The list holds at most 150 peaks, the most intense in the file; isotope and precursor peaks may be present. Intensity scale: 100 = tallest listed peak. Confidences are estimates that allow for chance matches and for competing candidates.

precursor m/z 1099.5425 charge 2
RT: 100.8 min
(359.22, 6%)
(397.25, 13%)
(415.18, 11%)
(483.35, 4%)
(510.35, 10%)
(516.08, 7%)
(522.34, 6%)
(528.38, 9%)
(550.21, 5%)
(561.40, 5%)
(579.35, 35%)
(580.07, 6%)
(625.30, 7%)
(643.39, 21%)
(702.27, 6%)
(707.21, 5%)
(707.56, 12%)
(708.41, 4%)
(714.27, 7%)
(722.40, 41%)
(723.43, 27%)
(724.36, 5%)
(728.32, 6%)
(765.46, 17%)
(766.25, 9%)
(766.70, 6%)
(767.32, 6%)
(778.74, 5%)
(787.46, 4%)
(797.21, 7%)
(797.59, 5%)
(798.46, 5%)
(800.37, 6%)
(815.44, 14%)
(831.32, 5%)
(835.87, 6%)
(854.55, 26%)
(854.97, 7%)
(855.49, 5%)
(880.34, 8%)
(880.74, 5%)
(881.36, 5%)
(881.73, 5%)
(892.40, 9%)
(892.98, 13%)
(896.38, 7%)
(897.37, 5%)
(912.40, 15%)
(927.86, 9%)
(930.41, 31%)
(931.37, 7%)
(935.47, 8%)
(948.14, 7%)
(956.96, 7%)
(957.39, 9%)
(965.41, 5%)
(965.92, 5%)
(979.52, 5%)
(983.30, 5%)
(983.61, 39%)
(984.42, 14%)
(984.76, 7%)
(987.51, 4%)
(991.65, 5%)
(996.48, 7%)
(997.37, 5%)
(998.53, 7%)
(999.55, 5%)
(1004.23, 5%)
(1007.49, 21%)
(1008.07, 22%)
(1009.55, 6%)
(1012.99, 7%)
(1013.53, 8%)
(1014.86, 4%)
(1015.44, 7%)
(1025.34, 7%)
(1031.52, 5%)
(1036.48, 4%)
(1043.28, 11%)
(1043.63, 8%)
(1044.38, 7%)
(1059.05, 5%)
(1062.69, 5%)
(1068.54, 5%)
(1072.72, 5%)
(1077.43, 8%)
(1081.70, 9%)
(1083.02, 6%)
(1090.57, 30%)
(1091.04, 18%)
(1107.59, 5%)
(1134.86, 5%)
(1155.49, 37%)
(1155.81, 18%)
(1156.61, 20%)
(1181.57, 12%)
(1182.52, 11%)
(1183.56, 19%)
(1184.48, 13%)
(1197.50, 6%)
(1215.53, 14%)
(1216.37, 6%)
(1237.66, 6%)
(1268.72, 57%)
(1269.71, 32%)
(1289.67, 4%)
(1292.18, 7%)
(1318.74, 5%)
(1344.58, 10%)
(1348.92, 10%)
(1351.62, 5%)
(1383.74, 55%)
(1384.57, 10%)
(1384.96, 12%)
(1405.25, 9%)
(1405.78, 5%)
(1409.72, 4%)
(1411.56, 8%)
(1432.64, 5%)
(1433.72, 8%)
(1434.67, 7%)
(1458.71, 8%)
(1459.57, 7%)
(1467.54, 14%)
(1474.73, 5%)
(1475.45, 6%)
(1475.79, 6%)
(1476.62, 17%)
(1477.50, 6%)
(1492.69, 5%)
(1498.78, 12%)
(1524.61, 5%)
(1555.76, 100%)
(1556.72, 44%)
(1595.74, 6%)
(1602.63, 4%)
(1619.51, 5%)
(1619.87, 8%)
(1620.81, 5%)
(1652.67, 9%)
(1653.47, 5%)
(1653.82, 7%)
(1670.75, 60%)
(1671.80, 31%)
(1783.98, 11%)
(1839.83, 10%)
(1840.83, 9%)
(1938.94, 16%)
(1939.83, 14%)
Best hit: LATEIDGDDLGDEFKGYVLK
Chance of being right: 0.99
Lower-ranked matches: none close
Molecular formula: C98H152N22O35; Backbone bonds with an ion: 17 of 19; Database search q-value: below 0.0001; Source protein: 40S ribosomal protein S6 (AB1Y20_010605, A0AB34IP16); Location: 32-51; Neutral mass: 2197.070 Da; Order not fixed by the main ion series: G11-D12, L19-K20
Assignments: 359.22 [y3] | 397.25 [b4-H2O] | 415.18 [b4] | 510.35 [b5-H2O] | 522.34 [y4] | 528.38 [b5] | 561.40 [y5-H2O] | 579.35 [y5] | 625.30 [b6-H2O] | 643.39 [b6] | 707.56 [y6] | 708.41 [y6 M+1] | 787.46 [a8] | 815.44 [b8] | 854.55 [y7] | 892.40 [y16^2] | 912.40 [b9-H2O] | 930.41 [b9] | 931.37 [b9 M+1] | 956.96 [y17^2] | 983.61 [y8] | 984.42 [y8 M+1] | 1007.49 [y18^2] | 1043.28 [y19^2] | 1090.57 [precursor-H2O^2] | 1155.49 [y10] | 1197.50 [b12-H2O] | 1215.53 [b12] | 1216.37 [b12 M+1] | 1268.72 [y11] | 1269.71 [y11 M+1] | 1344.58 [b13] | 1383.74 [y12] | 1384.57 [y12 M+1] | 1498.78 [y13] | 1555.76 [y14] | 1556.72 [y14 M+1] | 1619.87 [b15] | 1620.81 [b15 M+1] | 1670.75 [y15] | 1671.80 [y15 M+1] | 1783.98 [y16] | 1839.83 [b17] | 1840.83 [b17 M+1] | 1938.94 [b18] | 1939.83 [b18 M+1]

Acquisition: Source species: Prymnesium parvum. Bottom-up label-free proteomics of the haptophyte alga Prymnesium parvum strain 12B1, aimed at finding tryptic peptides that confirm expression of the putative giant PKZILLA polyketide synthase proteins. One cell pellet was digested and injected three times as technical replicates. Experimental condition: strain: 12B1; material: lyophilized cell pellet; extract: tryptic peptides (urea/SDS lysate). The digesting enzyme was trypsin. MS/MS on Orbitrap Fusion, fragmentation by CID. Fragment m/z values are accurate only to about 0.5.